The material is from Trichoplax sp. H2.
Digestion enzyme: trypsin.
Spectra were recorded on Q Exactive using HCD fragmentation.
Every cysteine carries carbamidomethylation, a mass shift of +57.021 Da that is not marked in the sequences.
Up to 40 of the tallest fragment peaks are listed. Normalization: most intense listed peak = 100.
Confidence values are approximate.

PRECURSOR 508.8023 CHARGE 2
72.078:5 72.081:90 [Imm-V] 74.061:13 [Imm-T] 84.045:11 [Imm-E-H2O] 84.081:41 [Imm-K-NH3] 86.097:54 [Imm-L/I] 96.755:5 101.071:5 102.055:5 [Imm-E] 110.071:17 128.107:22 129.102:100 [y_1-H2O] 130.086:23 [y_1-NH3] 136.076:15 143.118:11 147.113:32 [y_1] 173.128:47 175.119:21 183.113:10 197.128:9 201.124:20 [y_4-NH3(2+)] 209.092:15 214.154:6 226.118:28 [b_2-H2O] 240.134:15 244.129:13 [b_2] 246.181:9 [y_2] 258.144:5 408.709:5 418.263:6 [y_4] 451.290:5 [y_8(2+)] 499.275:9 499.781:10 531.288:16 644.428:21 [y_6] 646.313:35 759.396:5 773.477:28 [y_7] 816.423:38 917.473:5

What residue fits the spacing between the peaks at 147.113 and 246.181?
Here the gap is 99.068, a match for valine (V) with its residue mass of 99.068.

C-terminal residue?
K, lysine.

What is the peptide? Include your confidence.
DKELIATVK
ID confidence: firm
Other contenders: -

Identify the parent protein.
Band 7 domain-containing protein (TRIADDRAFT_59005, B3S496, Trichoplax adhaerens), residues 278 to 286; the same sequence is also encoded elsewhere (other genes: 1).

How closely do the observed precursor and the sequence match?
From the calculated m/z, 508.8030, an error of -1.3 ppm follows.